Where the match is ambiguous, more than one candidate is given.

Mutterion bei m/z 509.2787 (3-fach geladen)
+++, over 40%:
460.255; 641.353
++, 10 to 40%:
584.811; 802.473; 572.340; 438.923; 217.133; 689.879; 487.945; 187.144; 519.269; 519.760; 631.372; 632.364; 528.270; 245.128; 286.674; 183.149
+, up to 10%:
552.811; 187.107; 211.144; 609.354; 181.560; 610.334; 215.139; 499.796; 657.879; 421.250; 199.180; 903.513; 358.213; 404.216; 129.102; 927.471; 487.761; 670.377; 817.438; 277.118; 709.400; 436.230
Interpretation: FPLIQAM[+15.9949]HPSLAGK [confident, 99%]
Modifications: oxidation on M7
Chemical formula: C70H112N18O18S
Error: +1.3 ppm
Cleavages seen: 7 of 13
Source protein: Polyadenylate-binding protein 1 (Pabpc1, P29341)
Position in protein: 567-580
Protein's organism: Mus musculus
Observed mass: 1524.814 Da
Peptide ends: one end was not made by the enzyme
Peak labels: y1-H2O at 129.10 | internal PL-CO at 183.15 | y2-NH3 at 187.11 | internal PL at 211.14 | a2 at 217.13 | b2 at 245.13 | y6^2 at 286.67 | b3 at 358.21 | y13^3 at 460.26 | prec-CH4SO^3 at 487.95 | y10-H2O^2 at 519.27 | y10-NH3^2 at 519.76 | y10^2 at 528.27 | y11-CH4SO^2 at 552.81 | y6 at 572.34 | y11^2 at 584.81 | y12-CH4SO^2 at 609.35 | y12^2 at 641.35 | y13-CH4SO^2 at 657.88 | y13^2 at 689.88 | y7 at 709.40 | y9 at 927.47

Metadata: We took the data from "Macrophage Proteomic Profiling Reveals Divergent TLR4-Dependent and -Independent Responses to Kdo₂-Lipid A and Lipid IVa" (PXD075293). The sample comes from Mus musculus. Immortalized mouse bone-marrow-derived macrophages were stimulated with hexa-acylated Kdo2-lipid A or tetra-acylated lipid IVa extracellularly, by transfection, or by Pam3CSK4 priming followed by transfection (non-canonical inflammasome stimulation), and profiled by label-free proteomics. These runs are a pilot comparing acyloxyacyl hydrolase (AOAH) knockout and wild-type macrophages under double stimulation with Kdo2-lipid A. Recorded for this sample: strain: immortalized bone-marrow-derived macrophages (iBMDM); material: cells; genotype: wild type; treatment: Pam3CSK4 priming then transfected Kdo2-lipid A (double stimulation); time: 6 h priming then 24 h transfection. Enzyme: trypsin. Recorded with HCD fragmentation (instrument: LTQ Orbitrap Elite).